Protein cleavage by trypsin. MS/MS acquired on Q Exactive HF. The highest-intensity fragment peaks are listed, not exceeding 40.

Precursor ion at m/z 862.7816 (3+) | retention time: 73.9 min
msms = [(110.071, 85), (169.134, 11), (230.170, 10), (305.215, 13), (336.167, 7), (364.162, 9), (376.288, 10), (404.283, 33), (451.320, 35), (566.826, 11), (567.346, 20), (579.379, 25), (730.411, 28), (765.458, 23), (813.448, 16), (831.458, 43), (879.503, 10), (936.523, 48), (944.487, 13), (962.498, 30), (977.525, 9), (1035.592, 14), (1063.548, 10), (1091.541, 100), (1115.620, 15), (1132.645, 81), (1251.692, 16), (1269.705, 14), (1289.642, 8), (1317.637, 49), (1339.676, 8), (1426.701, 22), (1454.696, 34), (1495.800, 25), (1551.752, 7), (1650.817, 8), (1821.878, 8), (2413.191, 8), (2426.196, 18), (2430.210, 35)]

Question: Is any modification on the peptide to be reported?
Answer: Yes. To report: a TMTpro tag on the N-terminus and a TMTpro tag on K16.

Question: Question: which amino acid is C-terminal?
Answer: The residue is lysine (K).

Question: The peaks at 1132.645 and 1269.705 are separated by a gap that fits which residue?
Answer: The two peaks differ by 137.060; this matches histidine (H), residue mass 137.059.

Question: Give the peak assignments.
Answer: 451.320 = y1+, 579.379 = y2+, 765.458 = y3+, 879.503 = y4+, 936.523 = y5+, 1035.592 = y6+, 1132.645 = y7+, 566.826 = y7++, 1269.705 = y8+, 1495.800 = y10+, 404.283 = b1+, 567.346 = b2+, 730.411 = b3+, 831.458 = b4+, 962.498 = b5+, 1091.541 = b6+, 1317.637 = b8+, 1454.696 = b9+, 1551.752 = b10+, 1650.817 = b11+, 1821.878 = b13+, 1115.620 = y7-NH3+, 813.448 = b4-H2O+, 944.487 = b5-H2O+, 376.288 = a1+, 1063.548 = a6+, 1289.642 = a8+, 1426.701 = a9+, 364.162 = int(PEH), 110.071 = imm H, 305.215 = intact tag

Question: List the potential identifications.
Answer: (+304.21)-VYYTMEPEHPVGNWQK(+304.21)
Confidence: 99%
Other candidates: none

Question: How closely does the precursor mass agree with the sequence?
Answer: Theoretical m/z 862.7817; mass error -0.2 ppm.

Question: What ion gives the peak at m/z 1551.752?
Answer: The signal at m/z 1551.752 is annotated b10+: the first 10 residues (VYYTMEPEHP), charge 1+.

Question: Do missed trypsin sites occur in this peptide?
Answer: Zero.